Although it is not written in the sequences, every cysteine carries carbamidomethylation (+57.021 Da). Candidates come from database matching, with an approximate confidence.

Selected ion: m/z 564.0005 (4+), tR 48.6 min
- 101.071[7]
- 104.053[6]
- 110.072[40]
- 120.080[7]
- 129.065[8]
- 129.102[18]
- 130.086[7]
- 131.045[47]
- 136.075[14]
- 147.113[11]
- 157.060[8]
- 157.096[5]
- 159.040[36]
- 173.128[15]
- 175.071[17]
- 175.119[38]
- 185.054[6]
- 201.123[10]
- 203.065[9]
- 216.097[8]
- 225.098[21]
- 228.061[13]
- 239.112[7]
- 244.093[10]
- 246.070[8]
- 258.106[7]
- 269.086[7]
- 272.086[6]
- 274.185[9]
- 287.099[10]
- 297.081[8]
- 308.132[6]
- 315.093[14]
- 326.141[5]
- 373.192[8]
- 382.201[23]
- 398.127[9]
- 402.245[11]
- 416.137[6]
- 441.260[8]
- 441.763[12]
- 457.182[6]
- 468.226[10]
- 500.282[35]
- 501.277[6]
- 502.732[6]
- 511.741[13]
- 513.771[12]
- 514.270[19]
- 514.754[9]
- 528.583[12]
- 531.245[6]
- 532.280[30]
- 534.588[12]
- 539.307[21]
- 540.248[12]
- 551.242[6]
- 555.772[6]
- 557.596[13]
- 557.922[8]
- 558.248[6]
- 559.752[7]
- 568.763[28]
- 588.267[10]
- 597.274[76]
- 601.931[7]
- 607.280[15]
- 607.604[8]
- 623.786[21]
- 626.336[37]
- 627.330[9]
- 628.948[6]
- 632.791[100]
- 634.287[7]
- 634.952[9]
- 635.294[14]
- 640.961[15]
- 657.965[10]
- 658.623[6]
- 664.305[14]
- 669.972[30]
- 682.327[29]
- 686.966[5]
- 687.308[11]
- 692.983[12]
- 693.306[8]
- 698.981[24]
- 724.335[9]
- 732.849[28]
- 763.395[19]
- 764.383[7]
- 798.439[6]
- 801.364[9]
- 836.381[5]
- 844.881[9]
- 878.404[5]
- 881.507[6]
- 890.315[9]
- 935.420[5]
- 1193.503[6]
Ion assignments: y1 +R 175.119 | y2 +V 274.185 | y3 +Q 402.245 | y4 +H 539.307 | y5 +S 626.336 | y6 +H 763.395 | y6++ 382.201 | y8++ +GD 468.226 | y9++ +S 511.741 | y10++ +G 540.248 | y11++ +G 568.763 | y12++ +G 597.274 | y13++ +A 632.791 | y14++ +V 682.327 | y15++ +T 732.849 | y16+++ +H 534.588 | y18+++ +MS 607.280 | y19+++ +T 640.961 | y20+++ +S 669.972 | y21+++ +S 698.981 | b1 +(+43.01)-D 159.040 | b2 +S 246.070 | y6-H2O++ 373.192 | y9-H2O++ 502.732 | y10-H2O++ 531.245 | y12-H2O++ 588.267 | y13-H2O++ 623.786 | y15-NH3++ 724.335 | y17-NH3++ 836.381 | b2-H2O 228.061 | b3-H2O 315.093 | b4-H2O 416.137 | a1 131.045 | int. AG 129.065 | int. SS-H2O 157.060 | int. TV-CO 173.128 | int. SS 175.071 | int. TV 201.123 | int. SH 225.098 | int. HT 239.112 | int. TMSH 457.182 | Q immonium 101.071 | M immonium 104.053 | H immonium 110.072
Putative IDs:
- (+43.01)-DSSTMSHTVAGGGSGDHSHQVR: 0.99
Protein: Protein kinase C iota type (PRKCI, P41743)
Protein's organism: Homo sapiens
Precursor neutral mass: 2251.973 Da
Order not shown by the fragments: M5-S6, G15-D16

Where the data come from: Sample: Homo sapiens. Sample details: material: cell line; strain: SNU119. Digested with trypsin. The experiment used HCD for fragmentation.